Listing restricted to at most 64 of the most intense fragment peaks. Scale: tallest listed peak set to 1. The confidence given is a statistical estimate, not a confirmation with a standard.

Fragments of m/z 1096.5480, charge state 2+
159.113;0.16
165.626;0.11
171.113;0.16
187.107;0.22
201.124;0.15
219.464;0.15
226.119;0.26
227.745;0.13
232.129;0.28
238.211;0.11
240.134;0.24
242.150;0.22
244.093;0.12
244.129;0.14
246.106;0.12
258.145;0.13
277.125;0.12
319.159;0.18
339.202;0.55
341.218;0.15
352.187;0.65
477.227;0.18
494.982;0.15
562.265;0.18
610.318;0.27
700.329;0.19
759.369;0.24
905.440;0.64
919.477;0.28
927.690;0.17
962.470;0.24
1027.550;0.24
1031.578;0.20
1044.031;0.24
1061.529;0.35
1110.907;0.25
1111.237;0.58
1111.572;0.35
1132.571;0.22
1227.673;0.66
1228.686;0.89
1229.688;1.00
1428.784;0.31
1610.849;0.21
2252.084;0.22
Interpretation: (cam)-VSISTTMGAGVAVDQAGLSASVN - uncertain
Measured neutral mass: 2191.081 Da
Peaks accounted for:
mz,ion
226.119,b2-H2O
232.129,y2
240.134,GLS-H2O internal
242.150,AGL internal
244.129,b2
258.145,GLS internal
319.159,y3
339.202,b3-H2O
477.227,y5
759.369,b7-H2O
905.440,b9
962.470,b10
1061.529,b11
1132.571,b12

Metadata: The sample: method: data-dependent acquisition. Proteins were proteolysed with trypsin. Ion dissociation was performed by HCD.